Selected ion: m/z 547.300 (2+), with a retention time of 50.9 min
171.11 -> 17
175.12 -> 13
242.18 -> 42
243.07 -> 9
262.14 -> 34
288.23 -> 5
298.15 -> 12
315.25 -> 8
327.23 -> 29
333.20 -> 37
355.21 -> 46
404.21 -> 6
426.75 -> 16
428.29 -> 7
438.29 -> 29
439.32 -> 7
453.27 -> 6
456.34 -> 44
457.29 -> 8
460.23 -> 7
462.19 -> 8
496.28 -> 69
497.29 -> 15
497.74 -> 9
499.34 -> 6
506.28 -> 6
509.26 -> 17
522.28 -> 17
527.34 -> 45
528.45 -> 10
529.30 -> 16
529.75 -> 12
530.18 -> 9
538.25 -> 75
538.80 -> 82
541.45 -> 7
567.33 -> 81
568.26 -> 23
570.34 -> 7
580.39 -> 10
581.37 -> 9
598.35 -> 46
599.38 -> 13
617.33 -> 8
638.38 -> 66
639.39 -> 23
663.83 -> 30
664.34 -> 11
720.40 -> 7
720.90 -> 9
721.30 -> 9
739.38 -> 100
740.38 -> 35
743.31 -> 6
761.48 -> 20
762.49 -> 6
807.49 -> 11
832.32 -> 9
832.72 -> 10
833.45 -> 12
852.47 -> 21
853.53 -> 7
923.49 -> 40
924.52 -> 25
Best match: VAALTAAYASR - 99%
Modified residues: none
Molecular formula: C48H80N14O15
Intensity explained: 79%
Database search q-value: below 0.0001
Species: Prymnesium parvum
Precursor neutral mass: 1092.585 Da
Residues the ladder does not order: none
Fragment annotation:
b2	171.11
y1	175.12
b3	242.18
y2	262.14
y3-H2O	315.25
a4	327.23
y3	333.20
b4	355.21
y8++	426.75
a5	428.29
b5-H2O	438.29
b5-H2O M+1	439.32
y9-H2O++	453.27
b5	456.34
b5 M+1	457.29
y9++	462.19
y4	496.28
y4 M+1	497.29
y10++	497.74
a6	499.34
b6-H2O	509.26
b6	527.34
b6 M+1	528.45
p-H2O++	538.80
y5	567.33
y5 M+1	568.26
a7	570.34
b7-H2O	580.39
b7	598.35
b7 M+1	599.38
y6	638.38
y6 M+1	639.39
y7	739.38
y7 M+1	740.38
b8-H2O	743.31
b8	761.48
b8 M+1	762.49
b9	832.32
y8	852.47
y8 M+1	853.53
y9	923.49
y9 M+1	924.52

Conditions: Sample origin: Prymnesium parvum. Recorded for this sample: strain: 12B1; material: lyophilized cell pellet; extract: tryptic peptides (urea/SDS lysate). The sample was digested using trypsin. Fragmentation by CID; spectra measured on Orbitrap Fusion. Fragment masses are of low resolution, good to about 0.5 m/z.